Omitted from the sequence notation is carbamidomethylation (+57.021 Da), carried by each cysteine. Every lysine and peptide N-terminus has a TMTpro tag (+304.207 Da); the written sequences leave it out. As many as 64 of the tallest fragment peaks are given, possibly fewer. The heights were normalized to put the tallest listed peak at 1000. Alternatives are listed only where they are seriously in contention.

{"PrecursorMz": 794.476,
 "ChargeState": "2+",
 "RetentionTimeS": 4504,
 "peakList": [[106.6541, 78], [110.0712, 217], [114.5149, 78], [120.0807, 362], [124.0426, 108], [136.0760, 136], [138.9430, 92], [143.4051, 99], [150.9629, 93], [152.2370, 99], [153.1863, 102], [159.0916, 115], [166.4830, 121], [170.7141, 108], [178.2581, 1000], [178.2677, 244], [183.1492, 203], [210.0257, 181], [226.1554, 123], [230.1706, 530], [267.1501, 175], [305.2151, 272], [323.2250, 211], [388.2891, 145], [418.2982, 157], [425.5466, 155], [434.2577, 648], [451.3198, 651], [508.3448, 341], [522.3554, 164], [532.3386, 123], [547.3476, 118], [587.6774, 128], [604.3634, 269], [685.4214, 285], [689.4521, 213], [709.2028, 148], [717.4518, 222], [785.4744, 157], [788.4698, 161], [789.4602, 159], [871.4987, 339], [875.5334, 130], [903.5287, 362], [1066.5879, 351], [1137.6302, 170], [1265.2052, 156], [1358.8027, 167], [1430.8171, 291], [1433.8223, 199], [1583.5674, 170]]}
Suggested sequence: EIGLWYAK
Conf.: 0.99
Modifications: only the fixed ones; Formula: C64[13C]14H120N12[15N]4O18; Calculated mass: 1586.9318 Da; Explained intensity: 41%; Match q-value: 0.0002; Protein: ATP-dependent DNA/RNA helicase DHX36 (Dhx36, Q8VHK9); Organism: Mus musculus; Residues the ladder does not order: none
Ion assignments:
451.3198  y1
434.2577  b1
903.5287  b5
1066.5879  b6
871.4987  y4
685.4214  y3
305.2151  tag ion
604.3634  b3
717.4518  b4
689.4521  a4
1137.6302  b7
522.3554  y2
785.4744  precursor-H2O++
136.0760  imm(Y)
875.5334  a5
547.3476  b2
159.0916  imm(W)

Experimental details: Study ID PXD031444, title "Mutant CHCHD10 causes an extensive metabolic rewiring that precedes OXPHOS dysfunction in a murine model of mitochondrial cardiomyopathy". The specimen is from Mus musculus. Sample conditions: material: heart. The protease here was trypsin. Recorded with HCD fragmentation (instrument: Orbitrap Fusion Lumos).